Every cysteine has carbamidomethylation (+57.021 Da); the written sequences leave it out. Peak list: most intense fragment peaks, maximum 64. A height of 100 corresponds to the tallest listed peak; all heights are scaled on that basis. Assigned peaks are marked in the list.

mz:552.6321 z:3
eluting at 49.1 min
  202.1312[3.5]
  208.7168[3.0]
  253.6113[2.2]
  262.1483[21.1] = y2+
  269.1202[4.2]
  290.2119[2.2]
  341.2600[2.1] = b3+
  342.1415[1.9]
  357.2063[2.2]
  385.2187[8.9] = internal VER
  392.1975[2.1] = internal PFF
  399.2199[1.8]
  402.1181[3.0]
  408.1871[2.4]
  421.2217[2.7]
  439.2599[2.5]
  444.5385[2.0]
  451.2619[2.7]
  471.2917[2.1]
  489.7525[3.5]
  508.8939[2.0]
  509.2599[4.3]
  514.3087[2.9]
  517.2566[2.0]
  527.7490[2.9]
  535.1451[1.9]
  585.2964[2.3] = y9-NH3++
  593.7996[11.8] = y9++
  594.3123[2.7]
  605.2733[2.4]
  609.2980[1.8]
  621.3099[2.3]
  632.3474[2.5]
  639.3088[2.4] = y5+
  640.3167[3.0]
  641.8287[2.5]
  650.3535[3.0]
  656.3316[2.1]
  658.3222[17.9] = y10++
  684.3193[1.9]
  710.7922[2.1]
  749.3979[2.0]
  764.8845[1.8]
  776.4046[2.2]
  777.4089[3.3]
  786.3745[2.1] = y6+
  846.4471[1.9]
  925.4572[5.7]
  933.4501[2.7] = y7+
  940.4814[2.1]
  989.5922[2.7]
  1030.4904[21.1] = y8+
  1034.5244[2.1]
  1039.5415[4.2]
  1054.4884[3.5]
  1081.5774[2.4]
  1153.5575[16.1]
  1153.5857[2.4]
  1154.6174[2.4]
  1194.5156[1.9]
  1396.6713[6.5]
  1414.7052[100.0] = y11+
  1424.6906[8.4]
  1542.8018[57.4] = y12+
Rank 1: LKVERPFFYVDSR 99%
Formula: C78H118N20O20 | Intensity explained: 62% | Protein match: Complement C3-like (LOC116042833, A0A8C9X3F2) | Position in protein: 248-260

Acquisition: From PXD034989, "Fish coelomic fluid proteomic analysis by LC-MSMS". The digestion used trypsin. Acquisition instrument: timsTOF Pro.